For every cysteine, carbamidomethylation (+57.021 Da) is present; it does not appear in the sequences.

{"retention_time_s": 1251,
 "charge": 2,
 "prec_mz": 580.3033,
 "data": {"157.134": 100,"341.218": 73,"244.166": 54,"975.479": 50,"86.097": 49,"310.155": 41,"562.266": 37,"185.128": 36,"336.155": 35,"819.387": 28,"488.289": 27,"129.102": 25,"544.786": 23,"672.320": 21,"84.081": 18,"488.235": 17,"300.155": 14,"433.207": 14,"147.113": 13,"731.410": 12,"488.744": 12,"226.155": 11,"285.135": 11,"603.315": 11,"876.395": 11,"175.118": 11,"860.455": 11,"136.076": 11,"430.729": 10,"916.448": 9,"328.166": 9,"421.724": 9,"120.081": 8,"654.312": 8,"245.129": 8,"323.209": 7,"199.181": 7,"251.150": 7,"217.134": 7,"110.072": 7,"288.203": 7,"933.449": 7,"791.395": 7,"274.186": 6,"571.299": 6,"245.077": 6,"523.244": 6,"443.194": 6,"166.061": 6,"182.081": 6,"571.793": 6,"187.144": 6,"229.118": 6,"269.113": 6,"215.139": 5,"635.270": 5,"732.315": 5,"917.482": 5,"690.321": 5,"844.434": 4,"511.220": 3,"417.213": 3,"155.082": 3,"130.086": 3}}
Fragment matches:
ion	m/z
a2+	157.134
y3+	341.218
y2+	244.166
y8+	975.479
imm L/I	86.097
b2+	185.128
b7+	819.387
y4+	488.289
y1-H2O+	129.102
y9++	544.786
b6+	672.320
imm K-NH3	84.081
b3+	300.155
y1+	147.113
y6+	731.410
y2-H2O+	226.155
y5+	603.315
y7+	860.455
y7++	430.729
b8+	916.448
y7-H2O++	421.724
imm F	120.081
b6-H2O+	654.312
internal-FP	245.129
y3-H2O+	323.209
internal-FP-CO	217.134
a7+	791.395
precursor-H2O++	571.299
internal-DE	245.077
precursor-NH3++	571.793
internal-LD	229.118
y1-NH3+	130.086
Leading candidate: ALDEKDFPPK 0.99
Elemental formula: C53H82N12O17
Theoretical neutral mass: 1158.5921 Da
Mass error: -0.0 ppm
Intensity explained: 68%
Backbone bonds with an ion: 9 of 9
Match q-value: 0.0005
Taxon: Psylliodes chrysocephalus
Neutral mass: 1158.592 Da
Termini: one end was not made by the enzyme
Order not shown by the fragments: none

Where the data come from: The sample was taken from Psylliodes chrysocephalus. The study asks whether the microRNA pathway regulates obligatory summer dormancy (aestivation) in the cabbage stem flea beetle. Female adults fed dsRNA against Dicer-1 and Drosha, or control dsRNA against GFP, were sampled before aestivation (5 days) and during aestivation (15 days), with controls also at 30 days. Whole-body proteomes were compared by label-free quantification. Enzyme: trypsin. The instrument in this experiment was Q Exactive; ions were fragmented by HCD.